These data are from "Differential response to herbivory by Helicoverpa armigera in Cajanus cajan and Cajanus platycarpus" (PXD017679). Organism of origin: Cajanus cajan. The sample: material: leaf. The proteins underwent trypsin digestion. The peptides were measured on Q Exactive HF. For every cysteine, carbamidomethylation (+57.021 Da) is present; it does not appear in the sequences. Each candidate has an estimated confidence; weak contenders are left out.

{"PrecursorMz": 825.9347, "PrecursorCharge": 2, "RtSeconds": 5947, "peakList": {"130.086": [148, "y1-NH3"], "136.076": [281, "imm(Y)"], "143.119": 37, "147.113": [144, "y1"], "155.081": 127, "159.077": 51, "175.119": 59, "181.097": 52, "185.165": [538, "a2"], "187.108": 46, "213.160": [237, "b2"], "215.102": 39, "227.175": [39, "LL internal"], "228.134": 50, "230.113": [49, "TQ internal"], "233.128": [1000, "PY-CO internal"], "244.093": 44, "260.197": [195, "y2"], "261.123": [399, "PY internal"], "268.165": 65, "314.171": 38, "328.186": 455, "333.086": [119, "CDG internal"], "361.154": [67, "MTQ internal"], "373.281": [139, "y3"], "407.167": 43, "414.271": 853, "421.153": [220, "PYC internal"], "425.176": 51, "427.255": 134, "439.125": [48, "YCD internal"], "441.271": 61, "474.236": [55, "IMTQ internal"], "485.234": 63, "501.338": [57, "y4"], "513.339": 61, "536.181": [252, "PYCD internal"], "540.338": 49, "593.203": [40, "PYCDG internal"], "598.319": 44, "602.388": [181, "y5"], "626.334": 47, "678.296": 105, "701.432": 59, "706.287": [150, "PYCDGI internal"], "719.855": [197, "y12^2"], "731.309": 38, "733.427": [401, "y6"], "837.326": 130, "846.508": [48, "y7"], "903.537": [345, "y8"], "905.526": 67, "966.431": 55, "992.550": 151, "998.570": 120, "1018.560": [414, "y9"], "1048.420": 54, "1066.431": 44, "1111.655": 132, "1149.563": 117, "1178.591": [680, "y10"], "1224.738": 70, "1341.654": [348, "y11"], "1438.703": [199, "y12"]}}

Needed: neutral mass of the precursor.
1649.855 Da, which is the difference m/z − 1.00728 multiplied by 2.

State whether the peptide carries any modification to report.
No reportable modification.

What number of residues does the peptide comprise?
Its length is 14 residues.

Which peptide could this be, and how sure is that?
  VLPYCDGIMTQLLK [99%]
Likely also present: IVDVLLEQNIVPGIK, charge 2, m/z 825.50; its peaks: b3 328.186, y4 414.271, b4 427.255, y5 513.339, b5 540.338